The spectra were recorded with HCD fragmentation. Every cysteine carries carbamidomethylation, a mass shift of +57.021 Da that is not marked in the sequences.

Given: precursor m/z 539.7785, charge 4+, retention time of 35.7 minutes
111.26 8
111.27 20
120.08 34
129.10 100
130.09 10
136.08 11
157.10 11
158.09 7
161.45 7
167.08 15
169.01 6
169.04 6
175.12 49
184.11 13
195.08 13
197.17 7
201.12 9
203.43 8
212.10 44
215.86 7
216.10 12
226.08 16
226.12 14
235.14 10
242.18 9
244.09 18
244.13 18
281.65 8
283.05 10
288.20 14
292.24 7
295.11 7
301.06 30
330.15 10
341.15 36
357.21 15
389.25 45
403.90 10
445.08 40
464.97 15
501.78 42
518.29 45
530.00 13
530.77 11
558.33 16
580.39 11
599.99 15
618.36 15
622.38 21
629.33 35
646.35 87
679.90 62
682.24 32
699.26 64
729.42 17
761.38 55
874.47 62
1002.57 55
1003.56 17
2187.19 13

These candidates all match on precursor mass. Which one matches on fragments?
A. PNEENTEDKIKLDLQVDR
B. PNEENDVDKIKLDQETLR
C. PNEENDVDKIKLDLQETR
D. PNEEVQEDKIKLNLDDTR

Pick B, PNEENDVDKIKLDQETLR.

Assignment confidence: 99%
Fragment matches:
175.12	y_1+
288.20	y_2+
389.25	y_3+
518.29	y_4+
646.35	y_5+
761.38	y_6+
874.47	y_7+
1002.57	y_8+
501.78	y_8++
558.33	y_9++
622.38	y_10++
679.90	y_11++
729.42	y_12++
212.10	b_2+
341.15	b_3+
699.26	b_6+
158.09	y_1-NH3+
629.33	y_5-NH3+
195.08	b_2-NH3+
682.24	b_6-NH3+
184.11	a_2+
216.10	internal-NE-CO
226.08	internal-NE-H2O
244.09	internal-NE
244.13	internal-DK
357.21	internal-DKI